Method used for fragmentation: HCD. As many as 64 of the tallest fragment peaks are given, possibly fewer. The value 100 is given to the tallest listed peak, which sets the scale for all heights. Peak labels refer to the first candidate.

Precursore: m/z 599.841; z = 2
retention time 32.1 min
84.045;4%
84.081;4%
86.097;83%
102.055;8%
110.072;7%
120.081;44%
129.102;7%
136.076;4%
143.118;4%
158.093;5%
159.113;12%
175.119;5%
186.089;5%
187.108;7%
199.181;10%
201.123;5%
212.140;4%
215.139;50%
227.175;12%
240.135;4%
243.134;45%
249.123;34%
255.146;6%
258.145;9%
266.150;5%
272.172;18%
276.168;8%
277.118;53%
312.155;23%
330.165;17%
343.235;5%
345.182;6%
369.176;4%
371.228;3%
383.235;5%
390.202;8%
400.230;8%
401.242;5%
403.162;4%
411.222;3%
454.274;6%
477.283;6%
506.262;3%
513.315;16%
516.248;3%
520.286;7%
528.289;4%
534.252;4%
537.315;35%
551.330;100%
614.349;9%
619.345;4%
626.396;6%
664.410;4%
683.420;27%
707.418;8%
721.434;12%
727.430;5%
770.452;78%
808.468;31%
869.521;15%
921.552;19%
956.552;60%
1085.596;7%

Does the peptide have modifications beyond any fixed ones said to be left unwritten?
Modifications to report: none.

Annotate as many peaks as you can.
y1 +R 175.119 | y2 +P 272.172 | y3 +Q 400.230 | y4 +L 513.315 | y5 +L 626.396 | y6 +G 683.420 | y7 +S 770.452 | y8 +V 869.521 | y9 +S 956.552 | y10 +E 1085.596 | b2 +LE 243.134 | b3 +S 330.165 | y1-NH3 158.093 | y2-NH3 255.146 | b3-H2O 312.155 | b4-H2O 411.222 | a2 215.139 | internal SV-CO 159.113 | internal SV 187.108 | internal LL-CO 199.181 | internal LL 227.175 | internal SGL-H2O 240.135 | internal SGL 258.145 | internal SGLL 371.228 | imm(E-H2O) 84.045 | imm(L/I) 86.097 | imm(E) 102.055

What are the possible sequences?
- LESVSGLLQPR: confident, 99%

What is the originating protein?
Proline-, glutamic acid- and leucine-rich protein 1 (PELP1, Q8IZL8), residues 38 to 48.

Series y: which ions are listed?
y1, y2, y3, y4, y5, y6, y7, y8, y9 and y10.